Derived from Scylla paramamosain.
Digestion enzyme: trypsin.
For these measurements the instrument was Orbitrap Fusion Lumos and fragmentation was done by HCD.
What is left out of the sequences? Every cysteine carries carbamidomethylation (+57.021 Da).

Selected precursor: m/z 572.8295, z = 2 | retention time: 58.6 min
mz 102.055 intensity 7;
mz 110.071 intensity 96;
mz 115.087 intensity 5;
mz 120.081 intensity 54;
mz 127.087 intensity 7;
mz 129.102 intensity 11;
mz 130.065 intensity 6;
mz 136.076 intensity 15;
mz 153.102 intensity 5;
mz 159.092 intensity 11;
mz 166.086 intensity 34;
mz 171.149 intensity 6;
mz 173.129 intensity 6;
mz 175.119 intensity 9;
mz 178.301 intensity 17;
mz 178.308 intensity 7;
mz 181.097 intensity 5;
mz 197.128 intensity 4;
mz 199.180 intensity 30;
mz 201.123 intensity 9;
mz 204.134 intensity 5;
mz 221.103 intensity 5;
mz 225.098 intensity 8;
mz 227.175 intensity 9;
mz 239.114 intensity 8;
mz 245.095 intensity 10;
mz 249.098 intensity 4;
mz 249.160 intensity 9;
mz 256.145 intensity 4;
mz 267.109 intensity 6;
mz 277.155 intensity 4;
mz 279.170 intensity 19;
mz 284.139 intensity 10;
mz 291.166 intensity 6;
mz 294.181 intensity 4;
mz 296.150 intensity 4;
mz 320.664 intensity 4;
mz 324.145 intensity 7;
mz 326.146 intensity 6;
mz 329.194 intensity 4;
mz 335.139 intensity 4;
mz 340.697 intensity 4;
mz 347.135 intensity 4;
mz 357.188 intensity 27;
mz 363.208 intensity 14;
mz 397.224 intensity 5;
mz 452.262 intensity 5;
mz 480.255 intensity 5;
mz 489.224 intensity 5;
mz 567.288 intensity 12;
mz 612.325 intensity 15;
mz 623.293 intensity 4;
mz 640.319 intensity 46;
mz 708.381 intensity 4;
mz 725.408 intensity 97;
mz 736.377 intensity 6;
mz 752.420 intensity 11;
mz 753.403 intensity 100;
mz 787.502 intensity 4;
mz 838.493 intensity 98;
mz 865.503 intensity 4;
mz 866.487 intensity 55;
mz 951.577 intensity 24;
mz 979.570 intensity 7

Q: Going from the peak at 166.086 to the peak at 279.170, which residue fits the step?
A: Peak-to-peak difference 113.084; matches leucine or isoleucine (L/I), residue mass 113.084.

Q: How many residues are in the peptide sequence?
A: The peptide has 9 residues.

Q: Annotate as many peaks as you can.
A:
753.40: b6
838.49: a7
725.41: a6
866.49: b7
120.08: imm. F
640.32: b5
166.09: y1
357.19: b3
951.58: a8
279.17: y2
612.33: a5
159.09: imm. W
979.57: b8
102.06: imm. E
736.38: b6-NH3
397.22: int PWI
623.29: b5-NH3
320.66: b5^2+
329.19: a3

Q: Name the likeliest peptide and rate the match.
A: AERPWIILF
Posterior probability: 98%

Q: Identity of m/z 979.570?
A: The signal at m/z 979.570 is annotated b8: the first 8 residues (AERPWIIL), charge 1+.